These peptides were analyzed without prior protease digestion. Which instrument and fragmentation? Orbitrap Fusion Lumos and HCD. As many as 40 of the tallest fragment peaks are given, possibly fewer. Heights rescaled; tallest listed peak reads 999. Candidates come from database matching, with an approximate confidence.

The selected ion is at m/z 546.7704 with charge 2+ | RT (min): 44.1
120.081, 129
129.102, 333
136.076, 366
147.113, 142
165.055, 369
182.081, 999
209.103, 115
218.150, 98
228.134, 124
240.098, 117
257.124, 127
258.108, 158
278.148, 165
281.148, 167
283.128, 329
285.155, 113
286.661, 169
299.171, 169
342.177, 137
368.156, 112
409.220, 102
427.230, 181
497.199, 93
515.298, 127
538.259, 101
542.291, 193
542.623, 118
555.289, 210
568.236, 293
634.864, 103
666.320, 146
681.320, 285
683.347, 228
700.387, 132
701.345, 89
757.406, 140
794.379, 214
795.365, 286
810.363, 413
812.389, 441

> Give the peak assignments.
182.081 = y1, 281.148 = y2, 299.171 = b3, 427.230 = b4, 555.289 = b5, 683.347 = b6, 812.389 = b7, 409.220 = b4-H2O, 795.365 = b7-NH3, 228.134 = internal-VQ, 240.098 = internal-QE-H2O, 257.124 = internal-QQ, 258.108 = internal-QE, 136.076 = immonium Y

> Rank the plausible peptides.
1. QAVQQQEVY (prob. 99%)